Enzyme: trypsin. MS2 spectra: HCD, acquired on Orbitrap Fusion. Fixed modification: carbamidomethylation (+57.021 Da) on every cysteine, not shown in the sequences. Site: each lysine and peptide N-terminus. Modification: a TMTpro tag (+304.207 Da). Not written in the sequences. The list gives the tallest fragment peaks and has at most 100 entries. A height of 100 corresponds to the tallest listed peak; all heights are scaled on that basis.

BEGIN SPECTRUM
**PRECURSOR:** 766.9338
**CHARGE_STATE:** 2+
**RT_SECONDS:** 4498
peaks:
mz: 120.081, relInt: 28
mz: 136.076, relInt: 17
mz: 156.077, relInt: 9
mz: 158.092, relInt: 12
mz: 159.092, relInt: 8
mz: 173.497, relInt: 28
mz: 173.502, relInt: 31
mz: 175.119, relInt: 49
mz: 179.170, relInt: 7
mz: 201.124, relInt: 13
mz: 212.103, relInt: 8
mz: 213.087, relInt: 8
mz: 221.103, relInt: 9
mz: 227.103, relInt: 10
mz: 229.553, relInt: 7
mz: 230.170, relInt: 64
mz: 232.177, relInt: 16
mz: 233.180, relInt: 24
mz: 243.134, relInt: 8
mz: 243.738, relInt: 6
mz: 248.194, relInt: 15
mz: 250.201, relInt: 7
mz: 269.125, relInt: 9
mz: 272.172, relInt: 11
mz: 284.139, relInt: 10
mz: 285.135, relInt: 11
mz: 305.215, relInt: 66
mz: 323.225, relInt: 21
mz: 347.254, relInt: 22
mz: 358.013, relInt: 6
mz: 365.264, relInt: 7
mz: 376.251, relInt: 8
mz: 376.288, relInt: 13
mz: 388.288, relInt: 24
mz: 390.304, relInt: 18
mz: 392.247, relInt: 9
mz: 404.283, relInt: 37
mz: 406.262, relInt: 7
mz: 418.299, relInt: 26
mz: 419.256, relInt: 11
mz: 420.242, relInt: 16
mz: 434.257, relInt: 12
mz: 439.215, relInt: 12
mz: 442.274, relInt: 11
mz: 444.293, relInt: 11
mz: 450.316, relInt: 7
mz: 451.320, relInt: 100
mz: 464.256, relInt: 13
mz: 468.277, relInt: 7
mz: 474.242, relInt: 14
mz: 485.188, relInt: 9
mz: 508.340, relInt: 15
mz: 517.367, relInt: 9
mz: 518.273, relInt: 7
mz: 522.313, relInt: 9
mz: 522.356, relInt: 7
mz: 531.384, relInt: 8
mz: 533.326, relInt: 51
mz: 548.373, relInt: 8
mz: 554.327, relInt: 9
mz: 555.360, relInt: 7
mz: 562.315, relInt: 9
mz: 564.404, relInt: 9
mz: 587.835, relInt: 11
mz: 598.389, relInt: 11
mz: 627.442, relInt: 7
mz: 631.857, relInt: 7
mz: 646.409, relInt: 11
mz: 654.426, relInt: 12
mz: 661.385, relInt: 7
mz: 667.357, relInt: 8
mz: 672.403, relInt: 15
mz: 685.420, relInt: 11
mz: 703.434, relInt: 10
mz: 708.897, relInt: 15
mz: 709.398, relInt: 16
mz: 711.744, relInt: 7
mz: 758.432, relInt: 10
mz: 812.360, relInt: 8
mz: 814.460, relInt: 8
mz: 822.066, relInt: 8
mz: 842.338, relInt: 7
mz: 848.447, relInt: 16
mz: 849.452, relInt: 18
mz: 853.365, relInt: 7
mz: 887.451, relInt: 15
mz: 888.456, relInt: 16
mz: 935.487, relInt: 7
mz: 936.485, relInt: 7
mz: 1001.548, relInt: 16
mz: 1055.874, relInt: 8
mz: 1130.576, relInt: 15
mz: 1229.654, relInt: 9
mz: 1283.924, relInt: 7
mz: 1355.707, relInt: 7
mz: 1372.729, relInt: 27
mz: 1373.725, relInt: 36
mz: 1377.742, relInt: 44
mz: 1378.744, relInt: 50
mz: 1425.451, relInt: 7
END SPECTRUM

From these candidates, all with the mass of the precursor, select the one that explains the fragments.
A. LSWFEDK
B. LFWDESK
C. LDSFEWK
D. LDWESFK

D
How many b and y ions match? 2 for A, 2 for B, 3 for C and 8 for D.

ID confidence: 0.95
What each peak is: y1 (451.320), whole tag (305.215), b2 (533.326), Imm-F (120.081), b1 (418.299), a1 (390.304), b4 (848.447), y2 (598.389), y3 (685.420), Imm-W (159.092), y4 (814.460), b5 M+1 (936.485), b5 (935.487)